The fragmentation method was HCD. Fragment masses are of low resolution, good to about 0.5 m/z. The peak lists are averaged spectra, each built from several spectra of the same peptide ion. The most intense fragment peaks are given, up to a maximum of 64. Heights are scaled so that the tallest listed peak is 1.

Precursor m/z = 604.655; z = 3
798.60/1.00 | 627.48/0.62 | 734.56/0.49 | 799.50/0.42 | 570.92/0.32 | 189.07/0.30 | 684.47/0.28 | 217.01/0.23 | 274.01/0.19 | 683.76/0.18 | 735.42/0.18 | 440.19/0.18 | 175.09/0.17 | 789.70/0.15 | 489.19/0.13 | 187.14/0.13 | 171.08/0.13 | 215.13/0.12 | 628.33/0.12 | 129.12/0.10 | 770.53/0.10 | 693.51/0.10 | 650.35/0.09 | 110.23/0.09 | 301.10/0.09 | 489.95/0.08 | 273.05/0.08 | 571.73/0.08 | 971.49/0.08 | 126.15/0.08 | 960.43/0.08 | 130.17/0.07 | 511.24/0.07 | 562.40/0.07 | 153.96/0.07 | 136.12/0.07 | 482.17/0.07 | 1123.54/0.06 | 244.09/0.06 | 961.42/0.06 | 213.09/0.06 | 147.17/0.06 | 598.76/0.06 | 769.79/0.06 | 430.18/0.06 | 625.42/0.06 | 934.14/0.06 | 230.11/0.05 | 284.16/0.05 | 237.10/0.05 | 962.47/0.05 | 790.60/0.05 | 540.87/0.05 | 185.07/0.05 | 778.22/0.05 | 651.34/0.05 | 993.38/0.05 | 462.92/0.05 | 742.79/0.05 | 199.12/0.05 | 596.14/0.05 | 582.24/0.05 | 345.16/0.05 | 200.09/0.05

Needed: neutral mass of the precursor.
Neutral mass = 3 × (m/z − 1.00728) = 1810.943 Da.

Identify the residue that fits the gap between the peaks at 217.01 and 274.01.
Peak-to-peak difference 57.00; matches glycine (G), residue mass 57.02.

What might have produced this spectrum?
  SEGATILYGGGRPQHLR	very strong

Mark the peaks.
immonium H = 110.23 | immonium Y = 136.12 | y1+ = 175.09 | a2+ = 189.07 | b2-H2O+ = 199.12 | y3++ = 213.09 | b2+ = 217.01 | b3+ = 274.01 | b4+ = 345.16 | y9++ = 489.19 | y10++ = 570.92 | prec-H2O+++ = 598.76 | y11++ = 627.48 | y5+ = 650.35 | y5+ isotope = 651.34 | y12++ = 683.76 | y13++ = 734.56 | y15++ = 798.60 | y9-NH3+ = 960.43 | y10-NH3+ = 1123.54

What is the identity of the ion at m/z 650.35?
m/z 650.35 = y5+; the last 5 residues (PQHLR), charge 1+.

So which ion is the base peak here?
The ion y15++ accounts for m/z 798.60: the last 15 residues (GATILYGGGRPQHLR), charge 2+.